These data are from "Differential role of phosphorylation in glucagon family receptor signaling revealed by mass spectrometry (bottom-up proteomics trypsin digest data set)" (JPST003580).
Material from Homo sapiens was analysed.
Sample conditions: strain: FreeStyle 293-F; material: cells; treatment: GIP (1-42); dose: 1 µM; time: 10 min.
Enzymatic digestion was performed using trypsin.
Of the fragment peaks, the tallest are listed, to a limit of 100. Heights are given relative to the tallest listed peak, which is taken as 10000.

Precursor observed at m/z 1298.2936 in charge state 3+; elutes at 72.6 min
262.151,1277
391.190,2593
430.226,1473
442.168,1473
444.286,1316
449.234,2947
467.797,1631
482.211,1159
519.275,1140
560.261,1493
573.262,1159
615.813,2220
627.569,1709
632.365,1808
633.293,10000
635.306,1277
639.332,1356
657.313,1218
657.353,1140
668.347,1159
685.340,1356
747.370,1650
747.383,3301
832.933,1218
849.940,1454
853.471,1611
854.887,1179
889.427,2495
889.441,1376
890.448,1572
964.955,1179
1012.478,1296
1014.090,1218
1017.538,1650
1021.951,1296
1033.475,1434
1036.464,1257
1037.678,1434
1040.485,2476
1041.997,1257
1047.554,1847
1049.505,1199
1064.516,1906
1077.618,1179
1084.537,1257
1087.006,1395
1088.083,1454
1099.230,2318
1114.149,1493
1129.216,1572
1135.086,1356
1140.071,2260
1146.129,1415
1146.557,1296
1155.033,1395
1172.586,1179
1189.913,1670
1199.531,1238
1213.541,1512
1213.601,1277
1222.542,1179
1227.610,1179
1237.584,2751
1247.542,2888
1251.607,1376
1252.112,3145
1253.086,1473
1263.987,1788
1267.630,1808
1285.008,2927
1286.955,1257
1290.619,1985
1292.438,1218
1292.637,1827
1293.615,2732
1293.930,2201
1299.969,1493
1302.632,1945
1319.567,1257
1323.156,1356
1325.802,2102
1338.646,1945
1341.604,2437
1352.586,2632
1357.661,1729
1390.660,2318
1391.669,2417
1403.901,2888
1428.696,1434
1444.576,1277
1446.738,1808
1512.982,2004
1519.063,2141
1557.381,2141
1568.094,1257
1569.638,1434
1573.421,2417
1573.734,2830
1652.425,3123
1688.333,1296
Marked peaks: 430.226 (y3-H2O); 519.275 (y4); 615.813 (y10^2+); 632.365 (y5); 685.340 (b6); 747.383 (y6); 889.427 (b8); 1146.557 (y21^2+); 1213.601 (y10-NH3); 1251.607 (y23^2+); 1252.112 (y23^2+ isotope); 1293.615 (y24-NH3^2+); 1390.660 (b13); 1391.669 (b13 isotope)
Assignment: VDDEILGFISEATPLGGIQAASTESC[Carbamidomethyl]NQQLDLALC[Carbamidomethyl]R as its M+1 isotope (0.20) / VDDEILGFISEATPLGGIQAASTESC[Carbamidomethyl]N[Deamidated]QQLDLALC[Carbamidomethyl]R (0.10) / VDDEILGFISEATPLGGIQ[Deamidated]AASTESC[Carbamidomethyl]NQQLDLALC[Carbamidomethyl]R (0.05) / VDDEILGFISEATPLGGIQAASTESC[Carbamidomethyl]NQ[Deamidated]QLDLALC[Carbamidomethyl]R (0.05) / anything else (0.60)